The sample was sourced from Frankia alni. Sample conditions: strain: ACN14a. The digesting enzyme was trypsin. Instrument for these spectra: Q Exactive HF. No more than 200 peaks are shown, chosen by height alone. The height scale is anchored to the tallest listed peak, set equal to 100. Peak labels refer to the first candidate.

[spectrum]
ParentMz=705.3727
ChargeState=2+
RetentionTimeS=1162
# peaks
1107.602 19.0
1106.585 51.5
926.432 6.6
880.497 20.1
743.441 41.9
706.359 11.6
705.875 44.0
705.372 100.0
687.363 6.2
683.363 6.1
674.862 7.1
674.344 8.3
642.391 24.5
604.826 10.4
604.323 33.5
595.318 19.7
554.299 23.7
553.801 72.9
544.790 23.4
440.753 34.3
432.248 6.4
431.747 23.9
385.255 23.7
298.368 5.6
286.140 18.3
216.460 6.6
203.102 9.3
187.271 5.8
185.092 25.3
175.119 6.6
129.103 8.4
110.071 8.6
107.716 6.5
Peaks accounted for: 110.071 [immonium H] | 175.119 [y1] | 185.092 [b2-H2O] | 203.102 [b2] | 286.140 [b3-H2O] | 385.255 [y3] | 431.747 [y8-H2O++] | 432.248 [y8-H2O++ isotope] | 440.753 [y8++] | 544.790 [y10-H2O++] | 553.801 [y10++] | 554.299 [y10++ isotope] | 595.318 [y11-H2O++] | 604.323 [y11++] | 604.826 [y11++ isotope] | 642.391 [y6] | 705.372 [parent++] | 705.875 [parent++ isotope] | 743.441 [y7] | 880.497 [y8] | 1106.585 [y10]
Match: TTTPEHTSAVPLR - near certain
PTMs: none
Molecular formula: C60H100N18O21
Theoretical neutral mass: 1408.7310 Da
Error: -0.1 ppm
Share of listed intensity explained: 86%
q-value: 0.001
Protein match: Nitrogenase molybdenum-iron protein beta chain (nifK, Q0RAV6)
Protein positions: 2-14
Species: Frankia alni
Measured neutral mass: 1408.731 Da
Residues the ladder does not order: P4-E5, S8-V10, P11-L12